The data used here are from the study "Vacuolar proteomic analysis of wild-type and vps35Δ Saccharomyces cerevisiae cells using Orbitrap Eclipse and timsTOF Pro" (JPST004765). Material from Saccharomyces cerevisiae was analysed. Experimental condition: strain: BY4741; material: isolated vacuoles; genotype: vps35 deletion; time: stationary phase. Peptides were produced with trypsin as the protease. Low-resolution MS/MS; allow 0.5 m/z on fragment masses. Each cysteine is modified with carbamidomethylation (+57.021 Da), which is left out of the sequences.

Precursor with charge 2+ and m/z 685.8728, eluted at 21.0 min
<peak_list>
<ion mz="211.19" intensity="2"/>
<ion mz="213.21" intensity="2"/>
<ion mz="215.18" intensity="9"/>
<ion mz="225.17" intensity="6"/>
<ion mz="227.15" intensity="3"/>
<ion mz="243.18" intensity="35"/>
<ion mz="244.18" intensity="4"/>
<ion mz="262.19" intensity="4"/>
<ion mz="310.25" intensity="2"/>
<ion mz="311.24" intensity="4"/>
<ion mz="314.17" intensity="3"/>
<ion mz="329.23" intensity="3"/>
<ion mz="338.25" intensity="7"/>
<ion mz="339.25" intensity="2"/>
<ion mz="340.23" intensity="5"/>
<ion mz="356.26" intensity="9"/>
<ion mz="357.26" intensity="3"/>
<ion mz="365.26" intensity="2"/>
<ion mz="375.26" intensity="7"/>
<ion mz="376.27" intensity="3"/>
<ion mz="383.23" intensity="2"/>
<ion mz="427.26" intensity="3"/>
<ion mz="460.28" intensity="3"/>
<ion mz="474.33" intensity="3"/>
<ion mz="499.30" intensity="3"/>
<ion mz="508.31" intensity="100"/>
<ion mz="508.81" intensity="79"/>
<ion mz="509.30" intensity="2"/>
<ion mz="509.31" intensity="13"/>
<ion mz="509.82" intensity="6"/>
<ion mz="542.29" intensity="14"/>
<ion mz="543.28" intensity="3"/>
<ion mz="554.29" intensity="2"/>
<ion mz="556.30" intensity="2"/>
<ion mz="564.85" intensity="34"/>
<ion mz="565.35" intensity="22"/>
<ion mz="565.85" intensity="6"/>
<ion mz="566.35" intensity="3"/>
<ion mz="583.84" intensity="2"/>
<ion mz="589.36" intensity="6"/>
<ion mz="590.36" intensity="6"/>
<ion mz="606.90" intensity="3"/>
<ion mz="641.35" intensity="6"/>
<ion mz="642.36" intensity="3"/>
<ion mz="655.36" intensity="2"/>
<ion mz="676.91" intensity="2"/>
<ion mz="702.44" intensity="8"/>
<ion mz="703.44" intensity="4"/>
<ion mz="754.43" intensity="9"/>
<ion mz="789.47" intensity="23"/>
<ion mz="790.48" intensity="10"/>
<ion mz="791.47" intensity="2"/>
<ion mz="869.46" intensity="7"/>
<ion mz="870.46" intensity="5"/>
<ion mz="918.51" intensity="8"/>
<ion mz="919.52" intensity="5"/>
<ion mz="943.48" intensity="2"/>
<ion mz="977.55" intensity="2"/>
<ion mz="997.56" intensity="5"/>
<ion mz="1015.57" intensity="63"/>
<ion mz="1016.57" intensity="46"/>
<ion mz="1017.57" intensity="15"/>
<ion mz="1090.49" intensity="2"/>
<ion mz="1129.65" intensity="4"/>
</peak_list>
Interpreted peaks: 262.19 (y2), 375.26 (y3), 474.33 (y4), 589.36 (y5), 702.44 (y6), 789.47 (y7), 918.51 (y8), 1015.57 (y9), 508.31 (y9²⁺), 564.85 (y10²⁺), 243.18 (b2), 356.26 (b3), 997.56 (y9-H2O), 225.17 (b2-H2O), 338.25 (b3-H2O), 215.18 (a2), 641.35 (a6), 754.43 (a7), 869.46 (a8), 676.91 (parent-H2O²⁺), 703.44 (y6 iso1), 790.48 (y7 iso1), 919.52 (y8 iso1), 1016.57 (y9 iso1)
Call: ELLPESIDVLDK
Conf.: almost certain
PTMs: none
Formula: C61H103N13O22
Monoisotopic mass: 1369.7341 Da
Intensity explained: 62%
Cleavages seen: 9 of 11
Source protein: V-type proton ATPase subunit H (VMA13, P41807)
Protein's organism: Saccharomyces cerevisiae
Termini: one end was not made by the enzyme
Residues whose order the peaks leave open: E1-L2, D11-K12